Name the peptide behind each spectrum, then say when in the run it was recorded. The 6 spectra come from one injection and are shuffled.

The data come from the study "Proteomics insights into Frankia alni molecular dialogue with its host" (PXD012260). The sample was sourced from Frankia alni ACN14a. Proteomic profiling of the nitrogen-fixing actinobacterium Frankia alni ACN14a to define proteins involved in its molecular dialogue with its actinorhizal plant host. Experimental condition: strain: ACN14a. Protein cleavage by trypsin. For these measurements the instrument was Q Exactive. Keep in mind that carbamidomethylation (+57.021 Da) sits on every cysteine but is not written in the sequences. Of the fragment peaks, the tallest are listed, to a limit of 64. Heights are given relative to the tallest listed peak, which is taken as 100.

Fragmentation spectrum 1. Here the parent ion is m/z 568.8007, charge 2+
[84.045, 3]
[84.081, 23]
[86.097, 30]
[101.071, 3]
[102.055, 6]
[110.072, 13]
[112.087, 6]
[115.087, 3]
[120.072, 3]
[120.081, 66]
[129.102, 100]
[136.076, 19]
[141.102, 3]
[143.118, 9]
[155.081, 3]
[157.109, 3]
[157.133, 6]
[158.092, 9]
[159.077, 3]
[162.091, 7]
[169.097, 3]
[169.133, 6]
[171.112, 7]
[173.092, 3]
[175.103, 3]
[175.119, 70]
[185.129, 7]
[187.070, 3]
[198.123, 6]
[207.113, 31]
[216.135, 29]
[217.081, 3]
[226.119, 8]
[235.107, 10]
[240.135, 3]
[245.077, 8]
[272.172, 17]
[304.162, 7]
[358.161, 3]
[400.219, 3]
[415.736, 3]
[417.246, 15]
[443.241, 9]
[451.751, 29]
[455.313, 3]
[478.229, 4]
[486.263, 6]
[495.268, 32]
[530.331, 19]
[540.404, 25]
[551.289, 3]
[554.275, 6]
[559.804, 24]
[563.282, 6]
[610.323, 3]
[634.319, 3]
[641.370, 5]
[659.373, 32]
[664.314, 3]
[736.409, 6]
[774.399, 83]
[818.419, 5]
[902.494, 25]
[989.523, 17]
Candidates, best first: {"FSKDEILER": "very high, 99%"}
Peaks accounted for:
[84.045, 3] = Imm-E-H2O
[84.081, 23] = Imm-K-NH3
[86.097, 30] = Imm-L/I
[101.071, 3] = ?
[102.055, 6] = Imm-E
[110.072, 13] = ?
[112.087, 6] = Imm-R-NH3
[115.087, 3] = ?
[120.072, 3] = ?
[120.081, 66] = Imm-F
[129.102, 100] = ?
[136.076, 19] = ?
[141.102, 3] = ?
[143.118, 9] = ?
[155.081, 3] = ?
[157.109, 3] = y1-H2O
[157.133, 6] = ?
[158.092, 9] = y1-NH3
[159.077, 3] = ?
[162.091, 7] = ?
[169.097, 3] = ?
[169.133, 6] = ?
[171.112, 7] = ?
[173.092, 3] = ?
[175.103, 3] = ?
[175.119, 70] = y1
[185.129, 7] = ?
[187.070, 3] = ?
[198.123, 6] = SK-H2O internal
[207.113, 31] = a2
[216.135, 29] = SK internal
[217.081, 3] = DE-CO internal
[226.119, 8] = ?
[235.107, 10] = b2
[240.135, 3] = ?
[245.077, 8] = DE internal
[272.172, 17] = ?
[304.162, 7] = y2
[358.161, 3] = DEI internal
[400.219, 3] = y3-NH3
[415.736, 3] = ?
[417.246, 15] = y3
[443.241, 9] = y7-NH3++
[451.751, 29] = y7++
[455.313, 3] = ?
[478.229, 4] = b4
[486.263, 6] = y8-H2O++
[495.268, 32] = y8++
[530.331, 19] = y4
[540.404, 25] = ?
[551.289, 3] = ?
[554.275, 6] = ?
[559.804, 24] = ?
[563.282, 6] = ?
[610.323, 3] = ?
[634.319, 3] = ?
[641.370, 5] = ?
[659.373, 32] = y5
[664.314, 3] = ?
[736.409, 6] = ?
[774.399, 83] = y6
[818.419, 5] = ?
[902.494, 25] = y7
[989.523, 17] = y8
Eluted at 27.4 min

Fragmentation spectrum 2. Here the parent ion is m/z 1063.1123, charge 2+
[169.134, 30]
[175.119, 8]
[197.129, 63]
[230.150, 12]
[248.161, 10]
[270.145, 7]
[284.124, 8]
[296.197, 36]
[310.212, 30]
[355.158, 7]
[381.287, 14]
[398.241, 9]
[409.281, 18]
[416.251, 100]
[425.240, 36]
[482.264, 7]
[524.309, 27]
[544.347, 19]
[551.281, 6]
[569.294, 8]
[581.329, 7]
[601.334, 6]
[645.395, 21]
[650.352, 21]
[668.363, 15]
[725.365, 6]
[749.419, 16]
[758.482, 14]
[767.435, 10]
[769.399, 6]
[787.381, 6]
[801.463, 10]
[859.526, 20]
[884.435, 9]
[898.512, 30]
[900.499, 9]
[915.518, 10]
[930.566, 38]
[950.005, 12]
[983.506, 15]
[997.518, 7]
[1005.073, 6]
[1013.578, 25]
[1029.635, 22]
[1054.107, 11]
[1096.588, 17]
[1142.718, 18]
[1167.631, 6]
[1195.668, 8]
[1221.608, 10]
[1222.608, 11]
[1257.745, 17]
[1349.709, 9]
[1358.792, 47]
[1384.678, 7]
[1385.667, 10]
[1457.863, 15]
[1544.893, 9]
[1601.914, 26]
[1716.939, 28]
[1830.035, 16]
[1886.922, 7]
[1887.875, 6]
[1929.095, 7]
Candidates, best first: {"VPVLDGSVTDLVATLTKPATK": "very high, 99%"}
Peaks accounted for:
[169.134, 30] = a2
[175.119, 8] = ?
[197.129, 63] = b2
[230.150, 12] = y2-H2O
[248.161, 10] = y2
[270.145, 7] = PAT internal
[284.124, 8] = ?
[296.197, 36] = b3
[310.212, 30] = PVL internal
[355.158, 7] = ?
[381.287, 14] = a4
[398.241, 9] = y4-H2O
[409.281, 18] = b4
[416.251, 100] = y4
[425.240, 36] = PVLD internal
[482.264, 7] = PVLDG internal
[524.309, 27] = b5
[544.347, 19] = y5
[551.281, 6] = ?
[569.294, 8] = PVLDGS internal
[581.329, 7] = b6
[601.334, 6] = ?
[645.395, 21] = y6
[650.352, 21] = b7-H2O
[668.363, 15] = b7
[725.365, 6] = ?
[749.419, 16] = b8-H2O
[758.482, 14] = y7
[767.435, 10] = b8
[769.399, 6] = ?
[787.381, 6] = ?
[801.463, 10] = y16++
[859.526, 20] = y8
[884.435, 9] = ?
[898.512, 30] = ?
[900.499, 9] = ?
[915.518, 10] = y18++
[930.566, 38] = y9
[950.005, 12] = ?
[983.506, 15] = b10
[997.518, 7] = ?
[1005.073, 6] = y20-NH3++
[1013.578, 25] = y20++
[1029.635, 22] = y10
[1054.107, 11] = p-H2O++
[1096.588, 17] = b11
[1142.718, 18] = y11
[1167.631, 6] = ?
[1195.668, 8] = b12
[1221.608, 10] = ?
[1222.608, 11] = ?
[1257.745, 17] = y12
[1349.709, 9] = ?
[1358.792, 47] = y13
[1384.678, 7] = ?
[1385.667, 10] = ?
[1457.863, 15] = y14
[1544.893, 9] = y15
[1601.914, 26] = y16
[1716.939, 28] = y17
[1830.035, 16] = y18
[1886.922, 7] = ?
[1887.875, 6] = ?
[1929.095, 7] = y19
Eluted at 58.0 min

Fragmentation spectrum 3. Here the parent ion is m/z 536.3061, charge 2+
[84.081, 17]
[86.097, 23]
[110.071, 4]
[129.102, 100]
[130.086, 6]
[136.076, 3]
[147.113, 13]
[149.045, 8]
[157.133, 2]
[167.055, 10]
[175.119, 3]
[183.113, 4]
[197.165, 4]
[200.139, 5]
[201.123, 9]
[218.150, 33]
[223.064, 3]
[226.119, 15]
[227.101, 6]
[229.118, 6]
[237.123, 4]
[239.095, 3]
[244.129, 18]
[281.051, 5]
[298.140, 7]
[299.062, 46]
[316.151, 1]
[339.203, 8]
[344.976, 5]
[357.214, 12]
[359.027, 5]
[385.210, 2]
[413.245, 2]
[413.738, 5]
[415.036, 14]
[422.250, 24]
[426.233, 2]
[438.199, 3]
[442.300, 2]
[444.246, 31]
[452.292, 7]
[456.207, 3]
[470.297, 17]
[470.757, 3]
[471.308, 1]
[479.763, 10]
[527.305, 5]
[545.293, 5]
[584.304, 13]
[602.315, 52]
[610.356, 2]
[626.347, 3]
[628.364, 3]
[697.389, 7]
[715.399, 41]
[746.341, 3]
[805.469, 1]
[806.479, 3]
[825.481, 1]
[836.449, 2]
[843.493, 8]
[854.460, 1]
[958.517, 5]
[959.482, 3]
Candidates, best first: {"LDKIGTPEAK": "very high, 99%"}
Peaks accounted for:
[84.081, 17] = Imm-K-NH3
[86.097, 23] = Imm-L/I
[110.071, 4] = ?
[129.102, 100] = y1-H2O
[130.086, 6] = y1-NH3
[136.076, 3] = ?
[147.113, 13] = y1
[149.045, 8] = ?
[157.133, 2] = ?
[167.055, 10] = ?
[175.119, 3] = ?
[183.113, 4] = ?
[197.165, 4] = ?
[200.139, 5] = y2-H2O
[201.123, 9] = a2
[218.150, 33] = y2
[223.064, 3] = ?
[226.119, 15] = ?
[227.101, 6] = PE internal
[229.118, 6] = b2
[237.123, 4] = ?
[239.095, 3] = ?
[244.129, 18] = DK internal
[281.051, 5] = ?
[298.140, 7] = PEA internal
[299.062, 46] = ?
[316.151, 1] = ?
[339.203, 8] = b3-H2O
[344.976, 5] = ?
[357.214, 12] = b3
[359.027, 5] = ?
[385.210, 2] = ?
[413.245, 2] = y8-H2O++
[413.738, 5] = y8-NH3++
[415.036, 14] = ?
[422.250, 24] = y8++
[426.233, 2] = y4-H2O
[438.199, 3] = ?
[442.300, 2] = a4
[444.246, 31] = y4
[452.292, 7] = b4-H2O
[456.207, 3] = ?
[470.297, 17] = b4
[470.757, 3] = y9-H2O++
[471.308, 1] = ?
[479.763, 10] = y9++
[527.305, 5] = p-H2O++
[545.293, 5] = y5
[584.304, 13] = y6-H2O
[602.315, 52] = y6
[610.356, 2] = b6-H2O
[626.347, 3] = ?
[628.364, 3] = b6
[697.389, 7] = y7-H2O
[715.399, 41] = y7
[746.341, 3] = ?
[805.469, 1] = ?
[806.479, 3] = ?
[825.481, 1] = y8-H2O
[836.449, 2] = b8-H2O
[843.493, 8] = y8
[854.460, 1] = b8
[958.517, 5] = y9
[959.482, 3] = ?
Eluted at 17.1 min

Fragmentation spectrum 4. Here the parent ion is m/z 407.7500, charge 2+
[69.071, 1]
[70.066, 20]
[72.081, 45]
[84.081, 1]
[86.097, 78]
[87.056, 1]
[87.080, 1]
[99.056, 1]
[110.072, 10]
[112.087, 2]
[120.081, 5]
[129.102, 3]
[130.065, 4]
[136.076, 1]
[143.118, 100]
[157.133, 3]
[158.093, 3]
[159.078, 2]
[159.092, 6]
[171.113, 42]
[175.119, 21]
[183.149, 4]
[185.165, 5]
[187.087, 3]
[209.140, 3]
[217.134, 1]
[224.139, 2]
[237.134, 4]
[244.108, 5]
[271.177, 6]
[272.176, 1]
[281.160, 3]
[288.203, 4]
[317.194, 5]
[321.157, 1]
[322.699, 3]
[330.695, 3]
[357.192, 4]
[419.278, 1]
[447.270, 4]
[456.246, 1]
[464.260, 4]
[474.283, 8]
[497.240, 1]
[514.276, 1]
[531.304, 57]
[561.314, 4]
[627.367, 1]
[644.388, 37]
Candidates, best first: {"AVIGWLR": "very high, 99%"}
Peaks accounted for:
[69.071, 1] = ?
[70.066, 20] = ?
[72.081, 45] = Imm-V
[84.081, 1] = ?
[86.097, 78] = Imm-L/I
[87.056, 1] = ?
[87.080, 1] = ?
[99.056, 1] = ?
[110.072, 10] = ?
[112.087, 2] = Imm-R-NH3
[120.081, 5] = ?
[129.102, 3] = ?
[130.065, 4] = ?
[136.076, 1] = ?
[143.118, 100] = a2
[157.133, 3] = ?
[158.093, 3] = y1-NH3
[159.078, 2] = ?
[159.092, 6] = Imm-W
[171.113, 42] = b2
[175.119, 21] = y1
[183.149, 4] = ?
[185.165, 5] = ?
[187.087, 3] = ?
[209.140, 3] = ?
[217.134, 1] = ?
[224.139, 2] = ?
[237.134, 4] = ?
[244.108, 5] = GW internal
[271.177, 6] = y2-NH3
[272.176, 1] = ?
[281.160, 3] = ?
[288.203, 4] = y2
[317.194, 5] = ?
[321.157, 1] = ?
[322.699, 3] = y5++
[330.695, 3] = ?
[357.192, 4] = IGW internal
[419.278, 1] = ?
[447.270, 4] = ?
[456.246, 1] = ?
[464.260, 4] = ?
[474.283, 8] = y3
[497.240, 1] = ?
[514.276, 1] = y4-NH3
[531.304, 57] = y4
[561.314, 4] = ?
[627.367, 1] = y5-NH3
[644.388, 37] = y5
Eluted at 47.7 min

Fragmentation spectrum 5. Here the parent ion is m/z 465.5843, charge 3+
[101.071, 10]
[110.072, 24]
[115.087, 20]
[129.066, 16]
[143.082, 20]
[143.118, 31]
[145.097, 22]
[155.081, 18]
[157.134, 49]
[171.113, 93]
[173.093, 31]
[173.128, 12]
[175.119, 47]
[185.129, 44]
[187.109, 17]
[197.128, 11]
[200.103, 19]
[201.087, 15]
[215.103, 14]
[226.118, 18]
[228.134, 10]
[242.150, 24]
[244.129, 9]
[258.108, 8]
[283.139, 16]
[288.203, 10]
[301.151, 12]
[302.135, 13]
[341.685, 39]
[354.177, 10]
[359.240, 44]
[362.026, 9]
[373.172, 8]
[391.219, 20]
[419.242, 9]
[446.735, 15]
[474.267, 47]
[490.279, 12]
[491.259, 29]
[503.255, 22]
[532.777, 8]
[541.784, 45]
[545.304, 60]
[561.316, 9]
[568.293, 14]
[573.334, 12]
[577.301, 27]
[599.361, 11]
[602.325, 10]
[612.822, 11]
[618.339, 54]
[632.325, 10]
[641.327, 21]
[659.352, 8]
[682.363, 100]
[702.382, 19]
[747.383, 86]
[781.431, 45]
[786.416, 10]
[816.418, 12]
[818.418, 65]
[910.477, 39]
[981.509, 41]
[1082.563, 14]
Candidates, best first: {"LGAATAEVHADLAR": "very high, 99%"}
Peaks accounted for:
[101.071, 10] = GA-CO internal
[110.072, 24] = Imm-H
[115.087, 20] = AA-CO internal
[129.066, 16] = GA internal
[143.082, 20] = AA internal
[143.118, 31] = a2
[145.097, 22] = AT-CO internal
[155.081, 18] = AT-H2O internal
[157.134, 49] = LA-CO internal
[171.113, 93] = b2
[173.093, 31] = AT internal
[173.128, 12] = ?
[175.119, 47] = y1
[185.129, 44] = LA internal
[187.109, 17] = ?
[197.128, 11] = ?
[200.103, 19] = GAA internal
[201.087, 15] = AE internal
[215.103, 14] = ?
[226.118, 18] = AAT-H2O internal
[228.134, 10] = ?
[242.150, 24] = b3
[244.129, 9] = AAT internal
[258.108, 8] = ?
[283.139, 16] = ?
[288.203, 10] = ?
[301.151, 12] = GAAT internal
[302.135, 13] = TAE internal
[341.685, 39] = y6++
[354.177, 10] = ?
[359.240, 44] = y3
[362.026, 9] = ?
[373.172, 8] = ATAE internal
[391.219, 20] = y7++
[419.242, 9] = ?
[446.735, 15] = y8-H2O++
[474.267, 47] = y4
[490.279, 12] = ?
[491.259, 29] = y9++
[503.255, 22] = ?
[532.777, 8] = y10-H2O++
[541.784, 45] = y10++
[545.304, 60] = y5
[561.316, 9] = ?
[568.293, 14] = y11-H2O++
[573.334, 12] = ?
[577.301, 27] = y11++
[599.361, 11] = ?
[602.325, 10] = ?
[612.822, 11] = y12++
[618.339, 54] = ?
[632.325, 10] = y13-H2O++
[641.327, 21] = y13++
[659.352, 8] = ?
[682.363, 100] = y6
[702.382, 19] = ?
[747.383, 86] = ?
[781.431, 45] = y7
[786.416, 10] = ?
[816.418, 12] = ?
[818.418, 65] = ?
[910.477, 39] = y8
[981.509, 41] = y9
[1082.563, 14] = y10
Eluted at 28.2 min

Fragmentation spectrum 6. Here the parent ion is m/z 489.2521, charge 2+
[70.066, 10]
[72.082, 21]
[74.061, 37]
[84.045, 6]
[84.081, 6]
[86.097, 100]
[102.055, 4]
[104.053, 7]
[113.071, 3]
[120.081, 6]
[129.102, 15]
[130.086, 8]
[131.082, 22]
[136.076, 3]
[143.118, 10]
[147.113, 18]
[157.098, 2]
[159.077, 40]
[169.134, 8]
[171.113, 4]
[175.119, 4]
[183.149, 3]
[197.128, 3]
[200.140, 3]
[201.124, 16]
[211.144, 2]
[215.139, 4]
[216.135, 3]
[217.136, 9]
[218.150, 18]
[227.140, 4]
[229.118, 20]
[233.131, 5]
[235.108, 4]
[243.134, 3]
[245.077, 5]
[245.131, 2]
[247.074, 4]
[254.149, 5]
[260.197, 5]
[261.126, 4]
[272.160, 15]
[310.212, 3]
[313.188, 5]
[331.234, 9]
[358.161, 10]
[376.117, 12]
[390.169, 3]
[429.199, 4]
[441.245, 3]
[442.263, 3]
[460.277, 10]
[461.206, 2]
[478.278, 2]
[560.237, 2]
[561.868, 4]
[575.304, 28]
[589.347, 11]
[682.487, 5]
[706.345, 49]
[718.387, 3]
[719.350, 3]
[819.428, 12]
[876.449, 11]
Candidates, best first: {"TGLMDELAK": "very high, 99%"}
Peaks accounted for:
[70.066, 10] = ?
[72.082, 21] = ?
[74.061, 37] = a1
[84.045, 6] = Imm-E-H2O
[84.081, 6] = Imm-K-NH3
[86.097, 100] = Imm-L/I
[102.055, 4] = Imm-E
[104.053, 7] = Imm-M
[113.071, 3] = ?
[120.081, 6] = ?
[129.102, 15] = y1-H2O
[130.086, 8] = y1-NH3
[131.082, 22] = a2
[136.076, 3] = ?
[143.118, 10] = GL-CO internal
[147.113, 18] = y1
[157.098, 2] = ?
[159.077, 40] = b2
[169.134, 8] = ?
[171.113, 4] = GL internal
[175.119, 4] = ?
[183.149, 3] = ?
[197.128, 3] = ?
[200.140, 3] = y2-H2O
[201.124, 16] = y2-NH3
[211.144, 2] = ?
[215.139, 4] = EL-CO internal
[216.135, 3] = ?
[217.136, 9] = LM-CO internal
[218.150, 18] = y2
[227.140, 4] = ?
[229.118, 20] = ?
[233.131, 5] = ?
[235.108, 4] = ?
[243.134, 3] = EL internal
[245.077, 5] = DE internal
[245.131, 2] = LM internal
[247.074, 4] = MD internal
[254.149, 5] = b3-H2O
[260.197, 5] = ?
[261.126, 4] = ?
[272.160, 15] = b3
[310.212, 3] = ?
[313.188, 5] = ?
[331.234, 9] = y3
[358.161, 10] = DEL internal
[376.117, 12] = MDE internal
[390.169, 3] = ?
[429.199, 4] = DELA internal
[441.245, 3] = ?
[442.263, 3] = y4-H2O
[460.277, 10] = y4
[461.206, 2] = ?
[478.278, 2] = ?
[560.237, 2] = ?
[561.868, 4] = ?
[575.304, 28] = y5
[589.347, 11] = ?
[682.487, 5] = ?
[706.345, 49] = y6
[718.387, 3] = ?
[719.350, 3] = ?
[819.428, 12] = y7
[876.449, 11] = y8
Eluted at 43.7 min